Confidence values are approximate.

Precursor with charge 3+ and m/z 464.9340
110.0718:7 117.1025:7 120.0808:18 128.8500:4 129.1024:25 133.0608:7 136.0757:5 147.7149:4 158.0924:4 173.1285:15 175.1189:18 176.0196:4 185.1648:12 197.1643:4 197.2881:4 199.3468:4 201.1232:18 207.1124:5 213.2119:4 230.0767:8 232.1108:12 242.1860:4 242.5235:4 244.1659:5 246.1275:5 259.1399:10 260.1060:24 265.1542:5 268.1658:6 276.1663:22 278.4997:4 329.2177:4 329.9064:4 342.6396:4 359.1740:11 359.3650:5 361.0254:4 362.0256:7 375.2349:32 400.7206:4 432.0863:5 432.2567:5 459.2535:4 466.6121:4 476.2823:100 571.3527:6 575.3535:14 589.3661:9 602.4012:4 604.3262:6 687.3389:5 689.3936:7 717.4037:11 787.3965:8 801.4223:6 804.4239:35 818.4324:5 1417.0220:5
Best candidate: KLSFVNDLTVTR
Match confidence: 99%
Modified residues: none; Precursor mass error: +2.1 ppm; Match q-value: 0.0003; Neutral mass: 1391.780 Da
Explained peaks:
  120.08 F immonium
  158.09 y(1)-17
  173.13 internal LS-28
  175.12 y(1)
  201.12 internal LS
  230.08 internal ND
  242.19 b(2)
  259.14 y(2)-17
  276.17 y(2)
  329.22 b(3)
  375.23 y(3)
  400.72 y(7)-18^2
  459.25 b(8)^2
  476.28 b(4)
  571.35 y(5)-18
  575.35 b(5)
  589.37 y(5)
  689.39 b(6)
  787.40 b(7)-17
  804.42 b(7)
  818.43 y(7)

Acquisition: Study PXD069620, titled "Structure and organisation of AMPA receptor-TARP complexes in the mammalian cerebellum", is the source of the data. The sample is from Sus scrofa domesticus. Native AMPA receptor complexes were purified from pig cerebellar synaptosomes with a GluA4-selective nanobody and analysed by label-free semi-quantitative proteomics to define core subunit and auxiliary subunit (TARP) composition. Triplicate purifications compared digitonin solubilisation, solubilisation with LMNG, and digitonin solubilisation after immunodepletion of GluA2. Experimental condition: material: cerebellar synaptosome AMPA receptor complexes; treatment: GluA4 nanobody (Nb74) pull-down. Digestion protease: trypsin. Instrument: Q Exactive Plus, HCD.